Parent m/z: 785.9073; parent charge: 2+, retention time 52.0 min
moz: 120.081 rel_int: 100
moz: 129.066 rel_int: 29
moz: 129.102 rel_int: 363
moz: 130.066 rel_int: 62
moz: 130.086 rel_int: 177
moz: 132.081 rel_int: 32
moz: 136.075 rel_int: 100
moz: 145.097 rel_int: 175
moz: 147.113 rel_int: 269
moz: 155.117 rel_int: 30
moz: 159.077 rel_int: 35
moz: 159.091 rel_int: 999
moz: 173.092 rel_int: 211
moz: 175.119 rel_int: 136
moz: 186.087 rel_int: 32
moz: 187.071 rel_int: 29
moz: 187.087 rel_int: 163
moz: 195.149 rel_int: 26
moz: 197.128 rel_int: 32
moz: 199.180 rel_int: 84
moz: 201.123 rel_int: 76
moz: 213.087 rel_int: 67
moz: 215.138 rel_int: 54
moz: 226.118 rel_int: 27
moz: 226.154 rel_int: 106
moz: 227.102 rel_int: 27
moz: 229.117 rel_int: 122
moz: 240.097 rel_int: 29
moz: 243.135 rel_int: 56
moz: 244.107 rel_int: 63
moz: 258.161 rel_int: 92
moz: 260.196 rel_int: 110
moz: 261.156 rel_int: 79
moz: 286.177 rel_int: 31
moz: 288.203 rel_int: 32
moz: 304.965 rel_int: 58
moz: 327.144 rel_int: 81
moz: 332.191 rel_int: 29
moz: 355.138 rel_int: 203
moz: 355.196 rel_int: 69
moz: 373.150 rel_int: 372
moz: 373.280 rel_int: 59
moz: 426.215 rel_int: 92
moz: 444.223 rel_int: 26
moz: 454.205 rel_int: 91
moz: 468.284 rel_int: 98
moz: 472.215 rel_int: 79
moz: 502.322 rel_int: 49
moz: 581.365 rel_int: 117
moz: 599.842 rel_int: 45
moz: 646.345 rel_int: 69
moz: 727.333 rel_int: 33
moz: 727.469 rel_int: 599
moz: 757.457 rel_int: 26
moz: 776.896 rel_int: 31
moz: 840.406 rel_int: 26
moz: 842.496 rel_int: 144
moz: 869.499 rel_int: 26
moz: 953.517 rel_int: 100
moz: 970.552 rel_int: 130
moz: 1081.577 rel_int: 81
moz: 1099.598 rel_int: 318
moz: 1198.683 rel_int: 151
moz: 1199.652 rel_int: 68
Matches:
1. EGWVEQDPKEILK - high
Modifications: none; Formula: C71H111N17O23; Calculated mass: 1569.8039 Da; Precursor mass error: -2.4 ppm; Intensity explained: 69%; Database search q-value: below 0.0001; Neutral mass: 1569.800 Da; Stretches of unproven order: E1-G2, P8-K9
Fragment annotation: y_1-H2O 129.10, y_1-NH3 130.09, y_1 147.11, a_2 159.08, imm. W 159.09, b_2 187.07, int. VE-CO 201.12, int. DP 213.09, int. EI-CO 215.14, int. PK 226.15, int. VE 229.12, int. EI 243.14, int. GW 244.11, y_2 260.20, b_3-H2O 355.14, int. PKE 355.20, b_3 373.15, y_3 373.28, a_4 444.22, b_4-H2O 454.21, int. PKEI 468.28, b_4 472.22, y_4 502.32, int. PKEIL 581.37, y_10^2+ 599.84, y_6 727.47, precursor-H2O^2+ 776.90, y_7 842.50, y_8 970.55, y_9-H2O 1081.58, y_9 1099.60

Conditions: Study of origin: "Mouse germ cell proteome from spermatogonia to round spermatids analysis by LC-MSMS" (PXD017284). Sample origin: Mus musculus. The sample: material: male germ cells; time: round spermatids; fraction: fraction 1. The proteins had been digested by trypsin. For these measurements the instrument was Q Exactive HF and fragmentation was done by HCD.